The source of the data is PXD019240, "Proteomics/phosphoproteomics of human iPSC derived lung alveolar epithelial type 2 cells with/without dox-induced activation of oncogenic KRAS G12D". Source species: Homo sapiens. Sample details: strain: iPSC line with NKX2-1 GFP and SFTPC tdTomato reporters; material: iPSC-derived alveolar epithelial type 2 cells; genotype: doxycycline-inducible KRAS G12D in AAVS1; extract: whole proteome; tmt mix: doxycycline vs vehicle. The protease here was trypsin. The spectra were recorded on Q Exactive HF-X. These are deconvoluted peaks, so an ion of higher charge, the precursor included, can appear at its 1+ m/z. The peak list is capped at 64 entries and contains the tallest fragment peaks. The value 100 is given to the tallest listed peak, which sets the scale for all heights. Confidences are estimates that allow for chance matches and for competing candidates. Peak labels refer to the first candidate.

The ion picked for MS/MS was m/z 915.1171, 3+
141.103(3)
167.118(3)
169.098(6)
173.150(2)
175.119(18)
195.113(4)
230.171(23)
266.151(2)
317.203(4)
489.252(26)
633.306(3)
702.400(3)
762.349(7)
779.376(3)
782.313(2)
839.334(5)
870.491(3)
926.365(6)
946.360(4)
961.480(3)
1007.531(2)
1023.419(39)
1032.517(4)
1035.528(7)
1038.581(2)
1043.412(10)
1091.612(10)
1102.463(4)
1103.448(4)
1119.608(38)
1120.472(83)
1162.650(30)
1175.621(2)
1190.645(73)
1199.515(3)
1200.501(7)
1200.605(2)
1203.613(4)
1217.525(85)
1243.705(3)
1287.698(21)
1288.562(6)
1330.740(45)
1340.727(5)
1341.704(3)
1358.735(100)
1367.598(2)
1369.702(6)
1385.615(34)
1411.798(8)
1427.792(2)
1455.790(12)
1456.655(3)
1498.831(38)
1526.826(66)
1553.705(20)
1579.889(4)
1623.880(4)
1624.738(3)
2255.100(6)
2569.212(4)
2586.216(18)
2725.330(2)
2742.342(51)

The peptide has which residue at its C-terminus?
R = arginine.

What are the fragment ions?
175.119 [y1], 782.313 [y7], 839.334 [y8], 926.365 [y9], 1023.419 [y10], 1120.472 [y11], 1217.525 [y12], 1288.562 [y13], 1385.615 [y14], 1456.655 [y15], 1553.705 [y16], 1624.738 [y17], 2255.100 [y21], 317.203 [b1], 489.252 [b3], 633.306 [b5], 762.349 [b6], 1119.608 [b7], 1190.645 [b8], 1287.698 [b9], 1358.735 [b10], 1455.790 [b11], 1526.826 [b12], 1623.880 [b13], 2569.212 [b23], 1102.463 [y11-18], 1103.448 [y11-17], 1199.515 [y12-18], 1200.501 [y12-17], 1367.598 [y14-18], 1340.727 [b10-18], 1341.704 [b10-17], 1091.612 [a7], 1162.650 [a8], 1330.740 [a10], 1427.792 [a11], 1498.831 [a12], 141.103 [int AP-28], 167.118 [int PP-28], 169.098 [int AP], 195.113 [int PP], 266.151 [int PAP], 230.171 [intact tag]

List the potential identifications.
(tmt)-SGDGSEK(tmt)APAPAPPPSGSTSC(cam)GDR - 99%

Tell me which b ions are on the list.
b1, b3, b5, b6, b7, b8, b9, b10, b11, b12, b13 and b23.

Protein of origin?
Splicing factor, arginine/serine-rich 19 (SCAF1, Q9H7N4), residues 655 to 678.

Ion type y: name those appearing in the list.
y1, y7, y8, y9, y10, y11, y12, y13, y14, y15, y16, y17 and y21.